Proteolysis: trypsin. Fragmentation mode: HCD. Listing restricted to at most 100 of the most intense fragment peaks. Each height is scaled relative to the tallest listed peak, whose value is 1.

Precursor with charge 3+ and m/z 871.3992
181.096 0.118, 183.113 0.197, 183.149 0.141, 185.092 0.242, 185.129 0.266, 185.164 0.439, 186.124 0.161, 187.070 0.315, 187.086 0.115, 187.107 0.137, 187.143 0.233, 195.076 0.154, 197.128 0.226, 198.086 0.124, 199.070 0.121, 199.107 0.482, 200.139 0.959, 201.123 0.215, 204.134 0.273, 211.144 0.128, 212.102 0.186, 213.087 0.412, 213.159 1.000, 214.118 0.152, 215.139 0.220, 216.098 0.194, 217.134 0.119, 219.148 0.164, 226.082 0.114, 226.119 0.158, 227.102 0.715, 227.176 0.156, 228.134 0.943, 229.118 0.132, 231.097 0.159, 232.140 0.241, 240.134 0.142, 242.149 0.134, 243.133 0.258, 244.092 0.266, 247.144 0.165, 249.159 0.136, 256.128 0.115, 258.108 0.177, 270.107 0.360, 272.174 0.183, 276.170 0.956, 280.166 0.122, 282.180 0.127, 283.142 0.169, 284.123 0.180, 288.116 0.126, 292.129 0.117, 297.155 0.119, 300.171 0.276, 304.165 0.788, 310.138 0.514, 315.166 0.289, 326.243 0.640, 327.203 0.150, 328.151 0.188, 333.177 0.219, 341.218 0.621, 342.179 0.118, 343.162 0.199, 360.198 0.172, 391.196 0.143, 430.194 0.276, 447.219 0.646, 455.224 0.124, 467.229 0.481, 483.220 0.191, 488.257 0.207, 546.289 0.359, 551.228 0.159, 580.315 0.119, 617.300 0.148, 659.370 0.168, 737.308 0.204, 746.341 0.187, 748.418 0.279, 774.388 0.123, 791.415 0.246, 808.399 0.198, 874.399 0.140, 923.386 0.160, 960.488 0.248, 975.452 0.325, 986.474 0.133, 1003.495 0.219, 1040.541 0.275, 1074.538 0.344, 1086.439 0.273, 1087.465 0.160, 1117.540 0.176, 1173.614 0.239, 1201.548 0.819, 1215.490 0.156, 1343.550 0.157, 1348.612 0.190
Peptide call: (cam)-VFYLGGNPETEFPETQEEQQGR 70%
Measured neutral mass: 2611.176 Da
Marked peaks:
- 232.140: y2
- 360.198: y3
- 488.257: y4
- 617.300: y5
- 746.341: y6
- 874.399: y7
- 975.452: y8
- 1201.548: y10
- 1348.612: y11
- 304.165: b2
- 467.229: b3
- 580.315: b4
- 808.399: b7
- 1087.465: y9-17
- 1117.540: b10-18
- 276.170: a2
- 228.134: LGG internal
- 310.138: PET-18 internal
- 328.151: PET internal
- 342.179: LGGN internal
- 391.196: YLGG internal